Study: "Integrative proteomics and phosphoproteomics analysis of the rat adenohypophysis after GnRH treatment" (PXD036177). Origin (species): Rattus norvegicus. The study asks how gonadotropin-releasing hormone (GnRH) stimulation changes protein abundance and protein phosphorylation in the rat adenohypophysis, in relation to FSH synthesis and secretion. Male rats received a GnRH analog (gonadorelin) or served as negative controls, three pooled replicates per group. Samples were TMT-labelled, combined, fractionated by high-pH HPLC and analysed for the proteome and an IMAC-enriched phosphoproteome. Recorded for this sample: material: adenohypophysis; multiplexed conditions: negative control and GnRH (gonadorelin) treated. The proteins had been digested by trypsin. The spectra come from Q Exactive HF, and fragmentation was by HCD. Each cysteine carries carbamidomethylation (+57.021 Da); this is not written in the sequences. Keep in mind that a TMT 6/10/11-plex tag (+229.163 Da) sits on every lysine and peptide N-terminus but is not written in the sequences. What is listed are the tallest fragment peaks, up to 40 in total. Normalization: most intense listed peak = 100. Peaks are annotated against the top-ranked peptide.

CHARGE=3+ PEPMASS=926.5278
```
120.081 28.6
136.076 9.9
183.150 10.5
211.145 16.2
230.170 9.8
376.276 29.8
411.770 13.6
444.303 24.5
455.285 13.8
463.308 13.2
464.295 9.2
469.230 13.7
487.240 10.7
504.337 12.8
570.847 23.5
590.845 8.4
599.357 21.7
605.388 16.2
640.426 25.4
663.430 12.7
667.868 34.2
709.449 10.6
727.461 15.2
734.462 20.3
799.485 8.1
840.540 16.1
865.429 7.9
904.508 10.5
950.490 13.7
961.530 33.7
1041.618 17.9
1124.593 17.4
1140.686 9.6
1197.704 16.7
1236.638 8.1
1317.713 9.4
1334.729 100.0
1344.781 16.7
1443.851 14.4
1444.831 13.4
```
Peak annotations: 376.276 y(1) | 504.337 y(2) | 605.388 y(3) | 904.508 y(6) | 961.530 y(7) | 1124.593 y(8) | 1334.729 y(10) | 667.868 y(10)++ | 444.303 b(2) | 640.426 b(4) | 727.461 b(5) | 840.540 b(6) | 1041.618 b(8) | 1140.686 b(9) | 1197.704 b(10) | 1344.781 b(11) | 1443.851 b(12) | 1317.713 y(10)-NH3 | 709.449 b(5)-H2O | 183.150 int IP-CO | 211.145 int IP | 120.081 Imm-F | 136.076 Imm-Y | 230.170 cleaved tag
Sequence: TIPVSLSNVGFVPLYGGNQTQK
P(correct): 0.99
Mods: only the fixed ones | Chemical formula: C121[13C]8H207N29[15N]2O36 | Error: +3.1 ppm | Backbone bonds with an ion: 15 of 21 | Taxon: Rattus norvegicus | Measured neutral mass: 2776.562 Da | Termini: one end was not made by the enzyme | Residues the ladder does not order: T1-I2, P3-V4, S7-N8, P13-L14, G17-Q19